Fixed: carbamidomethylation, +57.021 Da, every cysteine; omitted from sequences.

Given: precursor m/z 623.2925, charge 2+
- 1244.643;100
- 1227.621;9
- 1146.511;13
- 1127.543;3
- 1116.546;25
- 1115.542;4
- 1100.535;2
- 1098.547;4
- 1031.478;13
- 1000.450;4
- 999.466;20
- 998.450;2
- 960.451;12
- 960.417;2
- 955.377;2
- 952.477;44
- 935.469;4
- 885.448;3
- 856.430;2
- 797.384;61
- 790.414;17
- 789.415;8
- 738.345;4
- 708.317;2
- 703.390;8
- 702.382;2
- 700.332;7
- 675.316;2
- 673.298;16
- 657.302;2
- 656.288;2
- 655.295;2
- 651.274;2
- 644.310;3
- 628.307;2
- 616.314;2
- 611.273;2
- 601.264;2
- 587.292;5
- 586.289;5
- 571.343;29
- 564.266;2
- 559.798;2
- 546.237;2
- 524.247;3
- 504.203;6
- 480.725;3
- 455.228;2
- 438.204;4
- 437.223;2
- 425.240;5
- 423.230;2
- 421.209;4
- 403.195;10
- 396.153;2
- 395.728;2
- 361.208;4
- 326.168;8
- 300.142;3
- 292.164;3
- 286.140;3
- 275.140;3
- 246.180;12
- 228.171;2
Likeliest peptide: VDAYPNYEFK
Confidence in the match: secure
Next best: nothing close
Modifications: none; Theoretical neutral mass: 1244.5714 Da; Precursor error: -0.7 ppm; Intensity explained: 23%; Bond coverage: 7 of 9
Marked peaks:
m/z 797.38: y6
m/z 1146.51: y9
m/z 1031.48: y8
m/z 960.45: y7
m/z 700.33: y5
m/z 586.29: y4
m/z 480.73: y7^2
m/z 286.14: b3
m/z 651.27: internal PNYEF
m/z 423.23: y3
Likely co-fragmented peptide: KYYSMPIDVK, 2+, precursor 622.32. Ions: y2 246.18, b2 292.16, y3 361.21, b3 455.23, y5 571.34, b5 673.30, y6 702.38, y7 789.42, y8 952.48, y9 1115.54

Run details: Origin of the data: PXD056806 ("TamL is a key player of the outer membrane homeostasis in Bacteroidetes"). Sample from Flavobacterium johnsoniae. Experimental condition: medium: CYE medium. Digestion: trypsin. Which instrument? timsTOF Pro.